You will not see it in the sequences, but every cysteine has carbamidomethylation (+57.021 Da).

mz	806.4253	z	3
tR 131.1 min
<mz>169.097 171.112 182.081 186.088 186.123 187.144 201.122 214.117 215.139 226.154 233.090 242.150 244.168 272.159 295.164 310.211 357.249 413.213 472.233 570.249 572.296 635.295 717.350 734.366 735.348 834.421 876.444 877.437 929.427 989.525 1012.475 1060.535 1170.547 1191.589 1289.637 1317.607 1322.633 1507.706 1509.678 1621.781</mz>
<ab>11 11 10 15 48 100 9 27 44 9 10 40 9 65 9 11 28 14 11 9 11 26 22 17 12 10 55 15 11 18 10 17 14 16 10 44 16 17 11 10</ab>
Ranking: {"TIGIIGGGQLGQMMAIAAVYMGHK": "probable"}
Modified residues: none
Chemical formula: C106H177N29O29S3
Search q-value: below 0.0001
Organism: Streptococcus mutans
Neutral mass: 2416.254 Da
Order taken from the database: T1-I2, I4-L10, G11-Q12, M14-A15, M21-K24
Peak assignments:
ion	m/z
a2	187.144
b3	272.159
y8	876.444
b2	215.139
internal-QL	242.150
y5	635.295
y6-NH3	717.350
y9	989.525
y14	1507.706
y6	734.366
y11	1191.589
y12	1322.633
internal-GQ	186.088
y4	472.233
internal-IG	171.112
a3	244.168

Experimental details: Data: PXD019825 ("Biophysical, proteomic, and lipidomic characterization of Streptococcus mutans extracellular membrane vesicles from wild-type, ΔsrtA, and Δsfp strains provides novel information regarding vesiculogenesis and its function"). The material is from Streptococcus mutans serotype C. Sample conditions: material: cytoplasmic membrane; medium: Terleckyj defined medium; genotype: srtA deletion. The proteins had been digested by trypsin. MS used: Q Exactive HF.